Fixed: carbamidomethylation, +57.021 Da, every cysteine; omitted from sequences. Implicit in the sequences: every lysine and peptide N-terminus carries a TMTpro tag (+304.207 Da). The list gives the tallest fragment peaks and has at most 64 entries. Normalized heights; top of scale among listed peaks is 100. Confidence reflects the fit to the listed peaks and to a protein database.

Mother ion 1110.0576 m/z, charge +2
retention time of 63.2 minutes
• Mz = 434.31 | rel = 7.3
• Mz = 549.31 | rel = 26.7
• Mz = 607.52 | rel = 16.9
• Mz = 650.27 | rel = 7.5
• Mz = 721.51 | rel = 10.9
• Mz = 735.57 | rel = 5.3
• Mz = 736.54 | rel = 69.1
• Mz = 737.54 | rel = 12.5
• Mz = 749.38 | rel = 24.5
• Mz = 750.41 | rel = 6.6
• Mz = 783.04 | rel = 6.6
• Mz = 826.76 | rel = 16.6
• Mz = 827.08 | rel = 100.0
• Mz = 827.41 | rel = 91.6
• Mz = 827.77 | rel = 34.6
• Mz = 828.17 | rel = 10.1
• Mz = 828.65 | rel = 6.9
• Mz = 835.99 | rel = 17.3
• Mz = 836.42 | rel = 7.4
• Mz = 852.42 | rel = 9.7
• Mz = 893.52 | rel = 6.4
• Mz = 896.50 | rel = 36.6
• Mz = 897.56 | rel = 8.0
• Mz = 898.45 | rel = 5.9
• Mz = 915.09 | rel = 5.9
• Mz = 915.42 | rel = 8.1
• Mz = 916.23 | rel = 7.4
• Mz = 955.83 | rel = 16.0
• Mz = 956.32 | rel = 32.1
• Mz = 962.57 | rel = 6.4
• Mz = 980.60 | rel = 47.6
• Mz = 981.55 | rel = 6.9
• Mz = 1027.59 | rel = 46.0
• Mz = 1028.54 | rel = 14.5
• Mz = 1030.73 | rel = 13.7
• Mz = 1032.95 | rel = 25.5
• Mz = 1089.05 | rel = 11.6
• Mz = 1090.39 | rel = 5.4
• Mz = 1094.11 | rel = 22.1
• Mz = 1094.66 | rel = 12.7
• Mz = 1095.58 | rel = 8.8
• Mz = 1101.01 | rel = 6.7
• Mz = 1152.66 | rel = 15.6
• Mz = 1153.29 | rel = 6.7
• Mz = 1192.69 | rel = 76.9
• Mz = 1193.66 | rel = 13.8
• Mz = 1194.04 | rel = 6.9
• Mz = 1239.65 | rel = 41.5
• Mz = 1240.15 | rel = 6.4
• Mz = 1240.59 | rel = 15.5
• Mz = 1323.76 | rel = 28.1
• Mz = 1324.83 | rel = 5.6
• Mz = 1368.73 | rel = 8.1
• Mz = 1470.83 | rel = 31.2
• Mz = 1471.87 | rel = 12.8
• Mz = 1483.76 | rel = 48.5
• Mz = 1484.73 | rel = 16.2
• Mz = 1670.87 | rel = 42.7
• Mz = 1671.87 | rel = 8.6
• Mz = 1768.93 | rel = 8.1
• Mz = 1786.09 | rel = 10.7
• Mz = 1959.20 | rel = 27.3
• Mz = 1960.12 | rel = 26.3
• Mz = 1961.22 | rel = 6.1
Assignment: EDTVFMPDEDERK
Estimated probability: 99%
Runners-up: none in contention
PTMs: only the fixed ones
Elemental formula: C83[13C]14H153N19[15N]4O33S
Monoisotopic mass: 2218.1073 Da
Precursor error: -3.0 ppm
Explained intensity: 64%
Cleavages seen: 10 of 12
Protein: Protein-glutamine gamma-glutamyltransferase 4 (TGM4, A0A5F8AHV0)
Residues: 144-156
Species: Macaca mulatta
Observed mass: 2218.101 Da
Identified fragments:
mz,ion
434.31,b1+
549.31,b2+
607.52,y2+
650.27,b3+
721.51,a4+
736.54,y3+
737.54,y3+ M+1
749.38,b4+
750.41,b4+ M+1
827.08,y11-H2O++
835.99,y11++
893.52,y12++
896.50,b5+
897.56,b5+ M+1
962.57,y5-H2O+
980.60,y5+
981.55,y5+ M+1
1027.59,b6+
1028.54,b6+ M+1
1101.01,parent-H2O++
1192.69,y7+
1193.66,y7+ M+1
1239.65,b8+
1323.76,y8+
1324.83,y8+ M+1
1368.73,b9+
1470.83,y9+
1471.87,y9+ M+1
1483.76,b10+
1484.73,b10+ M+1
1670.87,y11+
1671.87,y11+ M+1
1768.93,b12+ or y12-NH3+
1786.09,y12+

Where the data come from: Sample organism: Macaca mulatta. Sample details: run type: fraction series; material: seminal fluid; mixed conditions: pre-THC, moderate THC, heavy THC and post-discontinuation samples plus pooled reference. Proteolysis: trypsin. Measurements were performed with Orbitrap Fusion as the instrument. Fragment masses are of low resolution, good to about 0.5 m/z.